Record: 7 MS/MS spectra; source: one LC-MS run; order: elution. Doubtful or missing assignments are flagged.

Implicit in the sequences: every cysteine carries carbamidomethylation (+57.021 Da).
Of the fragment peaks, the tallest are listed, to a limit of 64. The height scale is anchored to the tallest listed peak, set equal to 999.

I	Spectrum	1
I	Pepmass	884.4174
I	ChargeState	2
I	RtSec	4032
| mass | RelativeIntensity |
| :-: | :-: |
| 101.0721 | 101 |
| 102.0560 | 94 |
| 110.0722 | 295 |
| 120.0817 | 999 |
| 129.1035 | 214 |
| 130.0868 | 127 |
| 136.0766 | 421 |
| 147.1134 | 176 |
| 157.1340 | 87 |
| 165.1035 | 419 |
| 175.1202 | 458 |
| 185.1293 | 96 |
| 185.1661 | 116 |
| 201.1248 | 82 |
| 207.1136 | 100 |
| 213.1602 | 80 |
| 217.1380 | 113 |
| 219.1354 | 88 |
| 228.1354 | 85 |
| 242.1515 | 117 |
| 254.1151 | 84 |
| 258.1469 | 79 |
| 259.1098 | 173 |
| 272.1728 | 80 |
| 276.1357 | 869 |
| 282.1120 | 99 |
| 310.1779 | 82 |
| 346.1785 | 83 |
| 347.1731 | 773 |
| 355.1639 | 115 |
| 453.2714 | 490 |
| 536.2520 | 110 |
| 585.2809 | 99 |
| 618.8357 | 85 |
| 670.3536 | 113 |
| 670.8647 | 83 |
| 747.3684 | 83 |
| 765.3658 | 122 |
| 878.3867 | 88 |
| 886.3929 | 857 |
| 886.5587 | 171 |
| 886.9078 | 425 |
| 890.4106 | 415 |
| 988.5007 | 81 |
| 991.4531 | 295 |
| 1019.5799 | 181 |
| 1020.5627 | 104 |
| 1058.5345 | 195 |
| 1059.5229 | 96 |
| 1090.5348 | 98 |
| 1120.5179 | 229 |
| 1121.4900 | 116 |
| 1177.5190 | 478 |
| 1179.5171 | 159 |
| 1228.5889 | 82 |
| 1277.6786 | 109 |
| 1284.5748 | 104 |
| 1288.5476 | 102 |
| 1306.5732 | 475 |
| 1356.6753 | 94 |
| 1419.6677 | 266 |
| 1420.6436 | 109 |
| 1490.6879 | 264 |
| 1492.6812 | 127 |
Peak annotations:
  120.0817 immonium F
  276.1357 b2
  347.1731 b3
  1177.5190 y10
  1306.5732 y11
  175.1202 y1
  890.4106 y7
  991.4531 y8
  1419.6677 y12
  1490.6879 y13
  259.1098 b2-NH3
  355.1639 internal PEQ
  536.2520 y4
  1288.5476 y11-H2O
  101.0721 immonium Q
  185.1293 internal AI
  102.0560 immonium E
  157.1340 internal AI-CO
Top candidate: FQAIEGETPEQTMER selected as M+2 0.99
Mods: none; Calculated mass: 1764.7989 Da

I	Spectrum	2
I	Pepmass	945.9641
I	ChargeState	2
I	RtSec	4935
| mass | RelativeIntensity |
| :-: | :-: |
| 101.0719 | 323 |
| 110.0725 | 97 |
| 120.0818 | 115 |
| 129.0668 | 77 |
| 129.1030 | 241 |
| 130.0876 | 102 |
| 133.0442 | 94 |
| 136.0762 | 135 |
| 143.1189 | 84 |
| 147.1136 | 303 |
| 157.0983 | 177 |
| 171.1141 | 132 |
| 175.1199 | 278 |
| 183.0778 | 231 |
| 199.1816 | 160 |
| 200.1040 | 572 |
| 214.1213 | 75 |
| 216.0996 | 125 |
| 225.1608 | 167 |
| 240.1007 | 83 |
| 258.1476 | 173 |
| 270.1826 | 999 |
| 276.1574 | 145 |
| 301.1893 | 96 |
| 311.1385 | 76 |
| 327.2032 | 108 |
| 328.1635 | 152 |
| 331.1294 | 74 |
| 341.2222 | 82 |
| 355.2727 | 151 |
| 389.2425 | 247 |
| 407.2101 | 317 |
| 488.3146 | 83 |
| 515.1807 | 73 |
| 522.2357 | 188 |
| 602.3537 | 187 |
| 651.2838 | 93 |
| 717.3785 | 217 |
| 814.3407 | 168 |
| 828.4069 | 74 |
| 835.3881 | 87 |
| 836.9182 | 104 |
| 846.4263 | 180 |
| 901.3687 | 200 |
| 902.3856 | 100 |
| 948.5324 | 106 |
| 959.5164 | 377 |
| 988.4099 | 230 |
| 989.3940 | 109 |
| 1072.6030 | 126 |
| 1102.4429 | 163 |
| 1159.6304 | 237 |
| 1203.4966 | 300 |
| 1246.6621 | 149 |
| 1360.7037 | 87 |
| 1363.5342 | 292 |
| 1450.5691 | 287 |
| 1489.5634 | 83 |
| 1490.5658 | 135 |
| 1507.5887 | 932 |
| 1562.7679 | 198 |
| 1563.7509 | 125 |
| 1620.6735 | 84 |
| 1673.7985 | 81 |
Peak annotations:
  200.1040 b2
  959.5164 y8
  101.0719 immonium Q
  147.1136 y1
  389.2425 y3
  129.1030 y1-H2O
  1159.6304 y10
  183.0778 b2-NH3
  717.3785 y6
  1562.7679 y14
  602.3537 y5
  846.4263 y7
  258.1476 y2-H2O
  328.1635 b3
  1246.6621 y11
  276.1574 y2
  1072.6030 y9
  327.2032 internal NVL
  836.9182 y15-H2O^2+
  130.0876 y1-NH3
  1360.7037 y12
  488.3146 y4
  1673.7985 y15-NH3
  311.1385 b3-NH3
  331.1294 internal QSD
Top candidate: AQQSDNSSILEDNVLEK selected as M+1 0.99
Mods: none; Calculated mass: 1888.9014 Da

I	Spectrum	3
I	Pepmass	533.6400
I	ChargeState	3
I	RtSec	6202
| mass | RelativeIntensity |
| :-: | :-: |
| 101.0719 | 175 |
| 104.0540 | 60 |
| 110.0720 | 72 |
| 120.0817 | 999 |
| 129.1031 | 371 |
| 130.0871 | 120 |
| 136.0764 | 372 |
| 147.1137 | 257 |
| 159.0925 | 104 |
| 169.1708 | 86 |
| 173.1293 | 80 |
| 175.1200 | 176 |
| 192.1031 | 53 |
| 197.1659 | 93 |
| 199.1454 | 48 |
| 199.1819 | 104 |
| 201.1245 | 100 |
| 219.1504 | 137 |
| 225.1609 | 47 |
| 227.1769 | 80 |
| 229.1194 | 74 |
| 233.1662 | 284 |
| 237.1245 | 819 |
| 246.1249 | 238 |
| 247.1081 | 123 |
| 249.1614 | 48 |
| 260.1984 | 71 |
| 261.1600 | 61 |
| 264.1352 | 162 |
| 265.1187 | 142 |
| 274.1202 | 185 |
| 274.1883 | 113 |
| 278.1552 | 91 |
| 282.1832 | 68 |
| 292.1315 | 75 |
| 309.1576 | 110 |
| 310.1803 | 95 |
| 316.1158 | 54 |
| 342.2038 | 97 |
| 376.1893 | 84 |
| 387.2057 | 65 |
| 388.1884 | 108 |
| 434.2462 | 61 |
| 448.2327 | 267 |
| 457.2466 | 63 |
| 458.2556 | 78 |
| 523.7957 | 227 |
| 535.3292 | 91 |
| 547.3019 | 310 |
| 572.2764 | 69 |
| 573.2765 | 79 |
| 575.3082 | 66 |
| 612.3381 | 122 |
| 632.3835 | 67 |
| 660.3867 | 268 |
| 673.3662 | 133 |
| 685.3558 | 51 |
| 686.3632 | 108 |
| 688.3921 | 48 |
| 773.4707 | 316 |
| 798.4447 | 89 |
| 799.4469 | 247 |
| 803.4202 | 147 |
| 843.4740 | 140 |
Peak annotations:
  120.0817 immonium F
  129.1031 y1-H2O
  147.1137 y1
  219.1504 a2
  612.3381 y11^2+
  130.0871 y1-NH3
  309.1576 internal PPN
  159.0925 immonium W
  342.2038 b6^2+
  278.1552 y2
  632.3835 y6
  387.2057 internal VGVM
  434.2462 y4
  104.0540 immonium M
Top candidate: VFKPPNPWVVGVMK selected as M+1 0.90
Mods: none; Calculated mass: 1596.8850 Da

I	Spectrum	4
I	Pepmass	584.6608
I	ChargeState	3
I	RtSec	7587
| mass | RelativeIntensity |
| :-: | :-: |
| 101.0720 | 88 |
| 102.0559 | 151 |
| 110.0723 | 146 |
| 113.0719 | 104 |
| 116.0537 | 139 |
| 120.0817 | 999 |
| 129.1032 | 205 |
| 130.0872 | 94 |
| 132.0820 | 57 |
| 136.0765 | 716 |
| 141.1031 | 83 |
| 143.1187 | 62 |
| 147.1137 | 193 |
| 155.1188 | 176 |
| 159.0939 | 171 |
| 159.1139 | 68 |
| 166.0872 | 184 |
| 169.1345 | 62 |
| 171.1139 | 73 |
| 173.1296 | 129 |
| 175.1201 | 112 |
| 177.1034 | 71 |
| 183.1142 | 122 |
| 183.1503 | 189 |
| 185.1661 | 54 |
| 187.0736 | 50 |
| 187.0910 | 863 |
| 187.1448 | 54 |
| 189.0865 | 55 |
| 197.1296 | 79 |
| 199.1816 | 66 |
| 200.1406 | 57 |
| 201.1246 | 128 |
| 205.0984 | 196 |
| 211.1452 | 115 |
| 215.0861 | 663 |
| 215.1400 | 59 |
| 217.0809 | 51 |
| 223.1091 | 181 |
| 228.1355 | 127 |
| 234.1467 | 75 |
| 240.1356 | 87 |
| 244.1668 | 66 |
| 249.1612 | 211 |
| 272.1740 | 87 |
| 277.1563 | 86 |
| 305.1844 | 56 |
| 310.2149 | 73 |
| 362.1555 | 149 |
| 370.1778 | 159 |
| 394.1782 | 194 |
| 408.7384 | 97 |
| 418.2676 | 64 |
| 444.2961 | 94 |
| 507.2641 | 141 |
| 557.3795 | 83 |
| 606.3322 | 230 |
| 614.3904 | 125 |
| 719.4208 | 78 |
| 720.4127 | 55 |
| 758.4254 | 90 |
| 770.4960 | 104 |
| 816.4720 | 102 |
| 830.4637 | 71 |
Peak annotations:
  136.0765 immonium Y
  606.3322 y5
  249.1612 a2
  129.1032 y1-H2O
  394.1782 y3
  147.1137 y1
  102.0559 immonium E
  507.2641 y4
  816.4720 y7
  408.7384 y7^2+
  130.0872 y1-NH3
  277.1563 b2
  719.4208 y6
  234.1467 y2
  310.2149 internal PIV
Top candidate: YILNLTESPIVICSK selected as M+2 0.98
Mods: only the fixed ones; Calculated mass: 1748.9383 Da

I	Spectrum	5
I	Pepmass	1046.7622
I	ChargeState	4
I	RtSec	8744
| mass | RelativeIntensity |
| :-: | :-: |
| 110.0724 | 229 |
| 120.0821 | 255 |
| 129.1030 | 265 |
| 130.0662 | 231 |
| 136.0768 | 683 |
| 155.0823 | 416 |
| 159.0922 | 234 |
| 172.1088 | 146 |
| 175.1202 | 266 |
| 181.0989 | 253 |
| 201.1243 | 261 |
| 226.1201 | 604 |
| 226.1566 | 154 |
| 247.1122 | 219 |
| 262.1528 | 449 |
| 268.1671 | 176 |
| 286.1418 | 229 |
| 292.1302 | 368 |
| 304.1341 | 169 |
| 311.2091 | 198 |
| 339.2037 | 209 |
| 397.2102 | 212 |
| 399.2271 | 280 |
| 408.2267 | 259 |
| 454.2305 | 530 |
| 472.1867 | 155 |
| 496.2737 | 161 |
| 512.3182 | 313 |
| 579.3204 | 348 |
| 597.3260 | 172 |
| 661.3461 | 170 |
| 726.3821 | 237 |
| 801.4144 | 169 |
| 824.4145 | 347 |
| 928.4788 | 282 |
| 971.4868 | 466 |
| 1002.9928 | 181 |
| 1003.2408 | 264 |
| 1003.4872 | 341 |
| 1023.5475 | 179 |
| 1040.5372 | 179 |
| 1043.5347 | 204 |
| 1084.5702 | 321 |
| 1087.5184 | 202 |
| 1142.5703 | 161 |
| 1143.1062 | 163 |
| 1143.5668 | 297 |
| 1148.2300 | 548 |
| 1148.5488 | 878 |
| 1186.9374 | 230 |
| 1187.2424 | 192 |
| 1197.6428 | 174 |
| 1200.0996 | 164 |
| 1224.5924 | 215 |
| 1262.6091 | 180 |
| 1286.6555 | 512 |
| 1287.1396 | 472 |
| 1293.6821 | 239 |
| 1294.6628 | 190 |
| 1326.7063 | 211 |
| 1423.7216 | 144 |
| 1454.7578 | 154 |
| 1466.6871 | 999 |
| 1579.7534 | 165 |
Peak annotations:
  136.0768 immonium Y
  226.1201 internal PGA
  1148.2300 y29^3+
  454.2305 internal PGALD
  971.4868 y8
  824.4145 y7
  1003.4872 y35^4+ 2nd isotope
  1084.5702 y9
  175.1202 y1
  1003.2408 y35^4+ isotope
  120.0821 immonium F
  110.0724 immonium H
  286.1418 internal PST
  1326.7063 y11
  339.2037 internal PGAL
  1002.9928 y35^4+
  1040.5372 y18^2+
  1197.6428 y10
  661.3461 y6
  1454.7578 y12
Top candidate: SSPGALDLPEEDFQEHFGFPKPSTDKELIFYCLGGVR selected as M+1 0.60 or SSPGALDLPEEDFQ(deam)EHFGFPKPSTDKELIFYCLGGVR 0.05 or none of these 0.35
Deamidation and a 13C precursor both add about 1 Da.

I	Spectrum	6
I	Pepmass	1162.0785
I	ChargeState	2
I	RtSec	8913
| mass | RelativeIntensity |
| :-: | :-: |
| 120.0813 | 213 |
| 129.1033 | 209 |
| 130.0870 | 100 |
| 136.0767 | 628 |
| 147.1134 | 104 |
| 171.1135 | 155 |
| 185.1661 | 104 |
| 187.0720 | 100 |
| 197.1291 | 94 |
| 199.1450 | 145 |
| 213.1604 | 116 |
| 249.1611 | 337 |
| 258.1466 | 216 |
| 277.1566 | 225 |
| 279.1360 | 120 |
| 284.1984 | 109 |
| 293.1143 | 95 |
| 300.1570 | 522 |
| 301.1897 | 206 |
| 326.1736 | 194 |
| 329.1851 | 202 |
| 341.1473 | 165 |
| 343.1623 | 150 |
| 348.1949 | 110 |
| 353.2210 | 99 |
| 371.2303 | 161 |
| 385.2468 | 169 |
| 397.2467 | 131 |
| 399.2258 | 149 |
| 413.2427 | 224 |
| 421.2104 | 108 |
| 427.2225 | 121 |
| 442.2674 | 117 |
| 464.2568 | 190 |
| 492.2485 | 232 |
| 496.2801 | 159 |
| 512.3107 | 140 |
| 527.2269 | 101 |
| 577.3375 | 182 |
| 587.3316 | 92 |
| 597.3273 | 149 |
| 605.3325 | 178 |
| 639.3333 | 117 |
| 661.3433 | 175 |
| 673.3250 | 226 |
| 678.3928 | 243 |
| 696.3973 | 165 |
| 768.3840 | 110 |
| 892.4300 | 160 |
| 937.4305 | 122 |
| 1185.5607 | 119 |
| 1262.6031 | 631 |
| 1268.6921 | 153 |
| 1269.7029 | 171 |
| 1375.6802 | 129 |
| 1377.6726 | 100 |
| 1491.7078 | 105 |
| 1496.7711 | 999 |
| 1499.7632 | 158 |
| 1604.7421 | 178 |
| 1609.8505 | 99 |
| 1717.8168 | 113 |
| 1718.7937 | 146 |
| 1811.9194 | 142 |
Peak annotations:
  1262.6031 y10
  136.0767 immonium Y
  249.1611 a2
  492.2485 b5
  673.3250 y5
  277.1566 b2
  258.1466 internal SGL
  129.1033 y1-H2O
  329.1851 internal ASGL
  326.1736 internal DLP
  577.3375 a6
  1604.7421 y13
  605.3325 b6
  371.2303 internal SGLI
  343.1623 internal IND
  1375.6802 y11
  937.4305 y7
  427.2225 internal PLDT
  1717.8168 y14
  348.1949 b3
  284.1984 internal GLI
  147.1134 y1
  130.0870 y1-NH3
  587.3316 b6-H2O
Top candidate: IYASGLINDLPLDTYYEYAK selected as M+1 0.70 or IYASGLIN(deam)DLPLDTYYEYAK 0.15 or none of these 0.15
Deamidation and a 13C precursor both add about 1 Da.

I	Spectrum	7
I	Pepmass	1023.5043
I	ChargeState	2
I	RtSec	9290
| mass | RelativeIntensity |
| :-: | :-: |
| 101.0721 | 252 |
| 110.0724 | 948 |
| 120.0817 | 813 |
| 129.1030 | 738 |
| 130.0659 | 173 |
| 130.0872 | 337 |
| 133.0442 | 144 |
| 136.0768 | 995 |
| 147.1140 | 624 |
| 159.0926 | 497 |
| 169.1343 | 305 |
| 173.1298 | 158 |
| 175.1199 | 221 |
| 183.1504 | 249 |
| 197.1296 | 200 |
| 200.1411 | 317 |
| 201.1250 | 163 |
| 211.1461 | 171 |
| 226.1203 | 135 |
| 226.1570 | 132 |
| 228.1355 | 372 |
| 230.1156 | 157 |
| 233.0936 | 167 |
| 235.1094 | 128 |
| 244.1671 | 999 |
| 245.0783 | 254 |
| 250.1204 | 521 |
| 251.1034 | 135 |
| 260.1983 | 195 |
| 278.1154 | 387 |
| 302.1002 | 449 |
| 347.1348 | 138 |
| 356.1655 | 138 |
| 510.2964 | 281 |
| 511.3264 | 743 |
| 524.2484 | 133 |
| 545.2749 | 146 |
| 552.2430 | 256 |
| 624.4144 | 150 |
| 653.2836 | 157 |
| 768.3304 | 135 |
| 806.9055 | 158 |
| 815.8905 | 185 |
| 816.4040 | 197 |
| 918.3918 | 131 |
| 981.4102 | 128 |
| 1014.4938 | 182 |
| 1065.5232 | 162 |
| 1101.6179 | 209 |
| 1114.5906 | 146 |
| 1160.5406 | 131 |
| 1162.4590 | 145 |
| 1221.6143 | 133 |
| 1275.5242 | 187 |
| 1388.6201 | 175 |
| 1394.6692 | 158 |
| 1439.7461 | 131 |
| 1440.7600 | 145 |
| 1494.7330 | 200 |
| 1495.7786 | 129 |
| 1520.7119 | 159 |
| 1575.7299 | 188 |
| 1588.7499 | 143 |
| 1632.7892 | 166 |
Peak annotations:
  136.0768 immonium Y
  110.0724 immonium H
  120.0817 immonium F
  129.1030 y1-H2O
  147.1140 y1
  302.1002 b3
  130.0872 y1-NH3
  510.2964 y4
  552.2430 b5
  245.0783 b2
  260.1983 y2
  1275.5242 b11
  815.8905 y13^2+
  1014.4938 precursor-NH3^2+
  1388.6201 b12
  806.9055 y13-H2O^2+
  653.2836 b6
  1114.5906 y9
  1162.4590 b10
  133.0442 immonium C(cam)
  768.3304 b7
  524.2484 a5
Top candidate: DEGIHTDYACLLFSYLK selected as M+1 0.90
Mods: only the fixed ones; Calculated mass: 2043.9612 Da

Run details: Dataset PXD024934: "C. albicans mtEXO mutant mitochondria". Origin (species): Candida albicans. Recorded for this sample: material: isolated mitochondria; extract: FASP trypsin digest. The proteins underwent trypsin digestion. Setup: LTQ Orbitrap Elite, HCD.